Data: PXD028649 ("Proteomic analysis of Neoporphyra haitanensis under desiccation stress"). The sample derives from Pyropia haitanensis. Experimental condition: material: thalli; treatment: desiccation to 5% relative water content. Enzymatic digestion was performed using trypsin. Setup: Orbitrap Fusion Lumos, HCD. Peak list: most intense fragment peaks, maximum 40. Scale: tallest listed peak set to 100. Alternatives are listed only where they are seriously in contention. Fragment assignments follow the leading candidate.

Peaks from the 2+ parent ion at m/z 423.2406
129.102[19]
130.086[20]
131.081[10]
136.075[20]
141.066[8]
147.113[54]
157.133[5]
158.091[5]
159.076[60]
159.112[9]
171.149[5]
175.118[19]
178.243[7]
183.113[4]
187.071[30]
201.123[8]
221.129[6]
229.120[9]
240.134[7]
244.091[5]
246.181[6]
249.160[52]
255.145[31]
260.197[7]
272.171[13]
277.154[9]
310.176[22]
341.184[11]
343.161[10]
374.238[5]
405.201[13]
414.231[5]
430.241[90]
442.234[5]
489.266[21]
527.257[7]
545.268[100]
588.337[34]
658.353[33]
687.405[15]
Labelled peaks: 147.11 [y1 +K] | 246.18 [y2 +V] | 374.24 [y3 +Q] | 489.27 [y4 +D] | 588.34 [y5 +V] | 687.41 [y6 +V] | 159.08 [b2 +AS] | 129.10 [y1-H2O] | 130.09 [y1-NH3] | 141.07 [b2-H2O] | 240.13 [b3-H2O] | 131.08 [a2] | 414.23 [precursor-H2O++] | 343.16 [internal VDQ]
Shortlist:
1) ASVVDQVK, 99%
Modified residues: none
Formula: C36H64N10O13
Calculated monoisotopic mass: 844.4654 Da
Precursor error: +1.4 ppm
Share of listed intensity explained: 34%
Cleavages seen: 6 of 7
Protein match: Uncharacterized protein (I4F81_006142, A0ACC3C0F8)
Protein positions: 268-275
Precursor neutral mass: 844.467 Da